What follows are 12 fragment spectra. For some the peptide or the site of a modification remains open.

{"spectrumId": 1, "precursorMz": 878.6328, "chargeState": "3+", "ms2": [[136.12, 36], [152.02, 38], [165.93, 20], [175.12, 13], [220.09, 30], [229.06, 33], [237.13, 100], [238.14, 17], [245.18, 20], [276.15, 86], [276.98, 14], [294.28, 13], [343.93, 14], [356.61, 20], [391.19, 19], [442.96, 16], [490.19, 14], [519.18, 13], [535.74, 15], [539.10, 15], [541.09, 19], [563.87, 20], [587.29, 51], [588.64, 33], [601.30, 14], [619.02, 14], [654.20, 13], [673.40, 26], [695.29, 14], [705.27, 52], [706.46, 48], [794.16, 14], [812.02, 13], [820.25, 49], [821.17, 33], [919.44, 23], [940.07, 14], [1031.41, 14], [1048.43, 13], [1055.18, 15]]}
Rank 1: VHPFEDS(+79.97)DS(+79.97)S(+79.97)EDEVDWQDTR isolated at M+1 - firm
Mods: phosphorylation on S7, phosphorylation on S9 and phosphorylation on S10; Intensity explained: 40%; Bonds covered: 9 of 19; Species: Mus musculus; Neutral mass: 2632.877 Da (M+1 peak)
Annotated peaks:
237.13	b2
276.15	y2
705.27	y5
820.25	y6
821.17	y6 M+1
919.44	y7
391.19	y3
1031.41	y8-NH3
1048.43	y8
519.18	y4
175.12	y1

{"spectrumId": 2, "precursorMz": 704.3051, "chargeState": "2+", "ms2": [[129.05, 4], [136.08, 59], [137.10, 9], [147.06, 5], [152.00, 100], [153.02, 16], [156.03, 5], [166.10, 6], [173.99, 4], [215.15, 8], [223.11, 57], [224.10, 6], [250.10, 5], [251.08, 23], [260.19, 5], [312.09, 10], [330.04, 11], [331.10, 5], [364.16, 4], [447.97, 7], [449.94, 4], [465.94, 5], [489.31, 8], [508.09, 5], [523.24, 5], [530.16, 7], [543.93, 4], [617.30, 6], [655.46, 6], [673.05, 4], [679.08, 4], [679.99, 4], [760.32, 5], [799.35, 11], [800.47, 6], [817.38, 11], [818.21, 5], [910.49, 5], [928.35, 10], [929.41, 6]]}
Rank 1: SYLEGSS(+79.97)DTQLK - tentative / SYLEGS(+79.97)SDTQLK - tentative
The site of the modification is ambiguous.
Species: Mus musculus; Neutral mass: 1406.596 Da
Annotated peaks for the leading candidate:
136.08	immonium Y
223.11	a2
251.08	b2
817.38	y8-H3PO4
489.31	y4
260.19	y2
818.21	y8-H3PO4 M+1
147.06	y1
760.32	y7-H3PO4
129.05	y1-H2O
364.16	b3

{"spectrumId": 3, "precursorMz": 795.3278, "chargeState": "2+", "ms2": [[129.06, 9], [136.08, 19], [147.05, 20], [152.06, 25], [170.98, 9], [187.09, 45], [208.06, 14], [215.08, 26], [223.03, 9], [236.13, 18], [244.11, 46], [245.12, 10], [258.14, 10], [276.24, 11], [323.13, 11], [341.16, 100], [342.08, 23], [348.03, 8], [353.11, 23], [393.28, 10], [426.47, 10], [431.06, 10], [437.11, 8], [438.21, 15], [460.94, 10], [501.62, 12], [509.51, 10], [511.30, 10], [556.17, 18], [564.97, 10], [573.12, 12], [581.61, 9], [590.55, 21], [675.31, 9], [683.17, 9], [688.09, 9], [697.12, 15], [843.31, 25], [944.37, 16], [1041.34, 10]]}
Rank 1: TLS(+79.97)S(+79.97)PTGTETNPPK - good
Mods: phosphorylation on S3 and phosphorylation on S4; Precursor error: -0.8 ppm; Intensity explained: 50%; Bonds covered: 8 of 13; Species: Mus musculus; Neutral mass: 1588.641 Da
Annotated peaks:
341.16	y3
244.11	y2
187.09	a2
215.08	b2
843.31	y8
147.05	y1
556.17	y5
944.37	y9
438.21	y4-NH3
323.13	y3-H2O
1041.34	y10
129.06	y1-H2O
437.11	y4-H2O

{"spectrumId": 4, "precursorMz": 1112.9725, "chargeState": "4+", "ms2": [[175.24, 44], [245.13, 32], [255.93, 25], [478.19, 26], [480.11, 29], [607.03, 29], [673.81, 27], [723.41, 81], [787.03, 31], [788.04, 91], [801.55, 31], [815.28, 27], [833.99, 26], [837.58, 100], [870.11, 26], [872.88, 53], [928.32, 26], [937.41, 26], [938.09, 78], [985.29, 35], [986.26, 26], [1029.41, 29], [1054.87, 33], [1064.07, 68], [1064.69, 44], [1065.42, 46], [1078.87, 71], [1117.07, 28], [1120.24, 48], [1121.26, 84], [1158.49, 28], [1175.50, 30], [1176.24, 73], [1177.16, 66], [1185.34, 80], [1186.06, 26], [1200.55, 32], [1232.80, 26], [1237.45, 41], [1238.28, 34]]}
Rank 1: no reliable match
Neutral mass: 4447.861 Da

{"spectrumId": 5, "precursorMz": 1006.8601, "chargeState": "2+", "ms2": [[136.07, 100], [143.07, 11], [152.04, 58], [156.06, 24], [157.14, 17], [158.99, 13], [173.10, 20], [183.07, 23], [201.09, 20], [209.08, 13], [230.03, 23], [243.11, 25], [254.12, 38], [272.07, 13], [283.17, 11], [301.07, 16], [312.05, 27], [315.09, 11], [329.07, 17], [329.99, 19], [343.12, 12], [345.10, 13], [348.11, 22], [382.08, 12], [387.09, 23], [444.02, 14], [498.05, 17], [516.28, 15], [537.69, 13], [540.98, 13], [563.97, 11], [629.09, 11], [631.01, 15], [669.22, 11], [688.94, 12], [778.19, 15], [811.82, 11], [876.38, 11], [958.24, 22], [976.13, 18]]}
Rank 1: ISAAAS(+79.97)DSGVES(+79.97)FDEGSSH - tentative / ISAAASDS(+79.97)GVES(+79.97)FDEGSSH - speculative / ISAAAS(+79.97)DS(+79.97)GVESFDEGSSH - speculative
The site of the modification is ambiguous.
Species: Mus musculus; Neutral mass: 2011.706 Da
Annotated peaks for the leading candidate:
254.12	b3-H2O
312.05	y3-H2O
243.11	y2
156.06	y1
183.07	b2-H2O
387.09	y4
201.09	b2
173.10	a2
329.99	y3
498.05	y5-H2O
631.01	y6
778.19	y7
516.28	y5
537.69	y9++
272.07	b3
343.12	b4
315.09	a4

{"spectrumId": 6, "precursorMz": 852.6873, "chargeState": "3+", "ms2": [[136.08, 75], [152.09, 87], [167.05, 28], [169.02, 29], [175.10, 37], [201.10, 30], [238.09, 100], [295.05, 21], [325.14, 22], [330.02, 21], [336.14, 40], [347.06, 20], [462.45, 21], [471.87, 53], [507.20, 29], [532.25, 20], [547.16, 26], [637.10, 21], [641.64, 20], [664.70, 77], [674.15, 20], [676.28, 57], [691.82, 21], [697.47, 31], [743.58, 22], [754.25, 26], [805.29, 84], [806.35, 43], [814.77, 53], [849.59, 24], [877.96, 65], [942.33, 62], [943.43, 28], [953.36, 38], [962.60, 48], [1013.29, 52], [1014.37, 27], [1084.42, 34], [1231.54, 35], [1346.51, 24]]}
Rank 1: ISPAS(+79.97)PAGS(+79.97)PNADFAAHEESLGDR - fair / IS(+79.97)PASPAGS(+79.97)PNADFAAHEESLGDR - speculative
The site of the modification is ambiguous.
Species: Mus musculus; Neutral mass: 2555.040 Da
Annotated peaks for the leading candidate:
805.29	y7
877.96	y17-H3PO4++
942.33	y8
676.28	y6
471.87	y8++
814.77	y15++
1013.29	y9
962.60	y18++
806.35	y7 M+1
175.10	y1
1231.54	y11
1084.42	y10
201.10	b2
507.20	y9++
943.43	y8 M+1
1014.37	y9 M+1
547.16	y5
1346.51	y12
849.59	y16-H3PO4++
330.02	y3-NH3
674.15	y12++ or y19+++
347.06	y3

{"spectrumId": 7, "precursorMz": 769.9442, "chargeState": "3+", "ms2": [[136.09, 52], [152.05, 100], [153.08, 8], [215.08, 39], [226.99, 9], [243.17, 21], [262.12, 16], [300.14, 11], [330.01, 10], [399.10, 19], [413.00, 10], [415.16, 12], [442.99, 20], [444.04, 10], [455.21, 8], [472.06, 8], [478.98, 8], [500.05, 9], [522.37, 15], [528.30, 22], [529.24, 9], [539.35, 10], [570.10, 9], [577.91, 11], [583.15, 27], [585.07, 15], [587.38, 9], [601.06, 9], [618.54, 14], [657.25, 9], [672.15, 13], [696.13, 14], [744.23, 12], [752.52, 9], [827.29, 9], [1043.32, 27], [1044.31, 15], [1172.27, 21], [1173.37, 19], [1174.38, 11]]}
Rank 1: no peptide assigned
Neutral mass: 2306.811 Da

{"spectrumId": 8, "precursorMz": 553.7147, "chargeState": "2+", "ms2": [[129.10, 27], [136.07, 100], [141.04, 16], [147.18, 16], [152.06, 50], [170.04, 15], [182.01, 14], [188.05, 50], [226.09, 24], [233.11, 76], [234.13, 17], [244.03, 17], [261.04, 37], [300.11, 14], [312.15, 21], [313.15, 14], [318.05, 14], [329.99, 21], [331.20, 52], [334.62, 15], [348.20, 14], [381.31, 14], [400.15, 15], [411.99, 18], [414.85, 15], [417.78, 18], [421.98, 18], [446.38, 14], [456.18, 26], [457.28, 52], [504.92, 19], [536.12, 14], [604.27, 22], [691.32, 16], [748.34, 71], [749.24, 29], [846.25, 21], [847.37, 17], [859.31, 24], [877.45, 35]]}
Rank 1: MEGSFGS(+79.97)PSK - firm
Mods: phosphorylation on S7; Precursor error: -0.3 ppm; Intensity explained: 48%; Bonds covered: 4 of 9; Species: Mus musculus; Neutral mass: 1105.415 Da
Annotated peaks:
233.11	a2
748.34	y8-H3PO4
457.28	y5-H3PO4
331.20	y3
261.04	b2
877.45	y9-H3PO4
749.24	y8-H3PO4 M+1
129.10	y1-H2O
604.27	y6-H3PO4
846.25	y8
504.92	prec-H3PO4++
147.18	y1
691.32	y7-H3PO4
400.15	y4-H3PO4
318.05	b3
300.11	b3-H2O

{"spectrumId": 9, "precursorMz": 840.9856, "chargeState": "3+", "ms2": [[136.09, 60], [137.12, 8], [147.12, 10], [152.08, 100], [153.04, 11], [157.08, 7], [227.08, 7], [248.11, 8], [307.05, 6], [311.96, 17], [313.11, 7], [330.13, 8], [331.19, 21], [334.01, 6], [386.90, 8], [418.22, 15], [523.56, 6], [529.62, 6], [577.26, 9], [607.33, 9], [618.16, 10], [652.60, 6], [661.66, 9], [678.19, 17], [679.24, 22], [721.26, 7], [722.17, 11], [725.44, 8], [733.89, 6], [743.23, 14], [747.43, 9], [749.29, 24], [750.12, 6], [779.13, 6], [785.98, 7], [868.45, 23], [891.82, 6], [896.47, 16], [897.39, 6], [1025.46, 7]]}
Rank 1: unidentified
Neutral mass: 2519.935 Da

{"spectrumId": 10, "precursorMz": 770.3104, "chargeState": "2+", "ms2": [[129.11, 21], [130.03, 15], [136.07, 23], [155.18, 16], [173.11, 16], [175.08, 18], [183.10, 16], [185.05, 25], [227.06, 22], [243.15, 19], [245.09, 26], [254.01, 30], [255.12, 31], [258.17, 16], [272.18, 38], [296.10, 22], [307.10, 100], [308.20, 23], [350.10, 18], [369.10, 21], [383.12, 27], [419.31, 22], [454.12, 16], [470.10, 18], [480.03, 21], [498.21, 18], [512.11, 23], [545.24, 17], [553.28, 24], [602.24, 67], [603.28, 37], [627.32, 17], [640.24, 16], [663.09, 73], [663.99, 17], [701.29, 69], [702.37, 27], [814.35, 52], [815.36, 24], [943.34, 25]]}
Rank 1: QAS(+79.97)MELVNS(+79.97)FPR isolated at M+1 - firm
Mods: phosphorylation on S3 and phosphorylation on S9; Intensity explained: 45%; Bonds covered: 5 of 11; Species: Mus musculus; Neutral mass: 1538.606 Da (M+1 peak)
Annotated peaks:
701.29	y6-H3PO4
602.24	y5-H3PO4
814.35	y7-H3PO4
272.18	y2
255.12	y2-NH3
254.01	y2-H2O
702.37	y6-H3PO4 M+1
943.34	y8-H3PO4
815.36	y7-H3PO4 M+1
419.31	y3
480.03	b4-H2O
175.08	y1
350.10	b3-NH3
498.21	b4
470.10	a4
627.32	b5
183.10	b2-NH3

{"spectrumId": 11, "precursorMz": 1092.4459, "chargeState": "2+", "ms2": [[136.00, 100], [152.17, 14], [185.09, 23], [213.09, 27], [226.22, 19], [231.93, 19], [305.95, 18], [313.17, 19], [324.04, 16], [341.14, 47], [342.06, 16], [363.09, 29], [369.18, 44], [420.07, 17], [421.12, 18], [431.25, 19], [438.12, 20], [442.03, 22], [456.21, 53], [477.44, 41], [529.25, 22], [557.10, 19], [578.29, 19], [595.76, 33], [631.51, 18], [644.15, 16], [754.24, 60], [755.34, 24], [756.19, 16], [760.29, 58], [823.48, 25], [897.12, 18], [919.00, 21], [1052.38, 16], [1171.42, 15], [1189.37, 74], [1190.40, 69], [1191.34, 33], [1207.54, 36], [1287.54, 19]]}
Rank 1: unassigned
Neutral mass: 2182.877 Da

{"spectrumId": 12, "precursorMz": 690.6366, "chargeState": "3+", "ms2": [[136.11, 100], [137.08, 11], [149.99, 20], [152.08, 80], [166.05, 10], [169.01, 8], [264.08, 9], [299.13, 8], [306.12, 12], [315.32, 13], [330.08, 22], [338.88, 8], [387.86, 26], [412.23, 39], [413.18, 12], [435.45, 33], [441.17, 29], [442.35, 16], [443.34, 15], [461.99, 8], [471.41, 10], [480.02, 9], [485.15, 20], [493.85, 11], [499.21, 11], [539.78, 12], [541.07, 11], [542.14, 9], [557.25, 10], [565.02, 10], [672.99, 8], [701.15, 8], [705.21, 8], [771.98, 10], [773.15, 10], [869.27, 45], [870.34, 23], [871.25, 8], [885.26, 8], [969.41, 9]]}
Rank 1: unknown
Neutral mass: 2068.888 Da

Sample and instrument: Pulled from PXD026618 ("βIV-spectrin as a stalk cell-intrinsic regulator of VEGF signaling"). Sample: Mus musculus. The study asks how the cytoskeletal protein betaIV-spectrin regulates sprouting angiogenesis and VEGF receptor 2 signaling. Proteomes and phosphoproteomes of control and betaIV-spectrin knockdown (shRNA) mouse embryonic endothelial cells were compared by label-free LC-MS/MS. What were the spectra measured on? Orbitrap Fusion Lumos. Expect fragment mass errors of up to 0.5 m/z.